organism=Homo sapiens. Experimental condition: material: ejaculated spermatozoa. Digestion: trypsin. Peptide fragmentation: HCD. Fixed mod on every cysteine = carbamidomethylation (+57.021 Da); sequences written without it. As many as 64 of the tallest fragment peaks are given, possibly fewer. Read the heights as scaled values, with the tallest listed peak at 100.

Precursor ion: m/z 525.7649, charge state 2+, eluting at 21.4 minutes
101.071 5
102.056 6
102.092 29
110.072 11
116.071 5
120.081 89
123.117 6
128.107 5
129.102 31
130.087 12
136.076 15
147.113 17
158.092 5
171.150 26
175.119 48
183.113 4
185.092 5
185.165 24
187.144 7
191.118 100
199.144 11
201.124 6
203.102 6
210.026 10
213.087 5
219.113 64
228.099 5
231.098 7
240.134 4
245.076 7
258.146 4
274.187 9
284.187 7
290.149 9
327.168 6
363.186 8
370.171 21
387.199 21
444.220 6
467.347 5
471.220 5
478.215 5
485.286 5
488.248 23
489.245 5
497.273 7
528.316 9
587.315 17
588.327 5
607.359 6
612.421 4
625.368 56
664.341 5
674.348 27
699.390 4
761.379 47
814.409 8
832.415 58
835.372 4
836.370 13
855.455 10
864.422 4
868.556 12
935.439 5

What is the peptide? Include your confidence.
#1 AFASSVTPDR (0.99)

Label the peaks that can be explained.
120.081,immonium F
158.092,y1-NH3
175.119,y1
183.113,internal VT-H2O
185.092,internal PD-CO
191.118,a2
201.124,internal VT
213.087,internal PD
219.113,b2
290.149,b3
370.171,y3-NH3
387.199,y3
471.220,y4-NH3
488.248,y4
587.315,y5
674.348,y6
761.379,b8
814.409,y8-H2O
832.415,y8

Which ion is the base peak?
The ion a2 gives the peak at m/z 191.118; it corresponds to the first 2 residues (AF), charge 1+, minus CO.